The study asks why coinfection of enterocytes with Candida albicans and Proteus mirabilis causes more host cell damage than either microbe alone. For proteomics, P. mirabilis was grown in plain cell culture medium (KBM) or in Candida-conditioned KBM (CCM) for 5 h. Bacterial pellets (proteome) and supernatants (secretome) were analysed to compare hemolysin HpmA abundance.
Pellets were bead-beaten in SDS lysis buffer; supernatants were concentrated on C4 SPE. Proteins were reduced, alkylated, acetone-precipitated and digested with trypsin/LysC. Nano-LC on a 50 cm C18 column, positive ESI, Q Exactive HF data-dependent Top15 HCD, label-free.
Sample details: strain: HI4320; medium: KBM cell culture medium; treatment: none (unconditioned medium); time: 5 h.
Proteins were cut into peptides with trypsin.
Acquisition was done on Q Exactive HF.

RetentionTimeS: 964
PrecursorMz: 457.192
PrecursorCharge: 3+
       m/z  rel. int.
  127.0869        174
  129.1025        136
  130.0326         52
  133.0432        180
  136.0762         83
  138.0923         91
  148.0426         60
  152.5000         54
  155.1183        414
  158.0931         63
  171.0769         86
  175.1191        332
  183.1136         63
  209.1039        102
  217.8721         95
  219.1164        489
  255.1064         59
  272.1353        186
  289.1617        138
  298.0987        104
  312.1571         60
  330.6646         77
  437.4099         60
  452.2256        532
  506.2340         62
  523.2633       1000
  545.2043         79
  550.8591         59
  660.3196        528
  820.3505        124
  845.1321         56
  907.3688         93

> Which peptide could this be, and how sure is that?
M[Oxidation]VESSC[Carbamidomethyl]HAYNR
How sure: very high, 99%

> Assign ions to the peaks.
* 175.1191 = y1
* 289.1617 = y2
* 452.2256 = y3
* 523.2633 = y4
* 660.3196 = y5
* 330.6646 = y5(2+)
* 820.3505 = y6
* 158.0931 = y1-NH3
* 272.1353 = y2-NH3
* 506.2340 = y4-NH3
* 183.1136 = b2-CH4SO
* 312.1571 = b3-CH4SO
* 219.1164 = a2
* 209.1039 = int HA
* 298.0987 = int C[Carbamidomethyl]H
* 133.0432 = immonium C(cam)
* 136.0762 = immonium Y

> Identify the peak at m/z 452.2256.
m/z 452.2256, ion y3, the last 3 residues (YNR), charge 1+.